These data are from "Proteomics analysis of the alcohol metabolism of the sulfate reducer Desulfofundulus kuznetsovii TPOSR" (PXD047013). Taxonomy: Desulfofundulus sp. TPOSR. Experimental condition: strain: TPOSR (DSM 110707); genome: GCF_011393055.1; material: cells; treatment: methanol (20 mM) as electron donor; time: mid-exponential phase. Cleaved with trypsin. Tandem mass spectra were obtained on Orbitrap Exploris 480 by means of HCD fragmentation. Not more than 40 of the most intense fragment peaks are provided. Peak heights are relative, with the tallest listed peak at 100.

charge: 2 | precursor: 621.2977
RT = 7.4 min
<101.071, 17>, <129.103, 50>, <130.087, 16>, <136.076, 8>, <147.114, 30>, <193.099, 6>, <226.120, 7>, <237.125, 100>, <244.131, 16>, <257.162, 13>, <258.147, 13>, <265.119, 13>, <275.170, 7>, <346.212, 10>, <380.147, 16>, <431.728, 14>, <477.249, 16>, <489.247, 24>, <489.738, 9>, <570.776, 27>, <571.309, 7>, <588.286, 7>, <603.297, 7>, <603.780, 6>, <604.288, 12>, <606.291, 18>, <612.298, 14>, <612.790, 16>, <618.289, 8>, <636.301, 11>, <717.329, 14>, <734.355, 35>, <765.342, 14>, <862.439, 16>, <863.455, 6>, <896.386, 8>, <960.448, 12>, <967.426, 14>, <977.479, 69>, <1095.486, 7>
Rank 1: TYDKQEMAQK (confidence 99%)
Chemical formula: C52H84N14O19S
Precursor error: +4.1 ppm
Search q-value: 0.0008
Source protein: sulfate adenylyltransferase (SAMN02745219_03055, A0A1M6L4S9)
Protein positions: 119-128
Peptide ends: one end was not made by the enzyme
Assignments:
237.125 a2
977.479 y8
129.103 y1-18
734.355 y6
147.114 y1
570.776 y9^2
489.247 y8^2
606.291 y5
101.071 imm(Q)
477.249 y4
612.790 precursor-17^2
380.147 b3
862.439 y7
244.131 int(DK)
130.087 y1-17
431.728 y7^2
717.329 y6-17
765.342 b6
612.298 precursor-18^2
967.426 b8
257.162 y2-18
265.119 b2
258.147 y2-17
960.448 y8-17
636.301 b5
346.212 y3
618.289 b5-18
896.386 b7
136.076 imm(Y)
275.170 y2
1095.486 b9
588.286 y5-18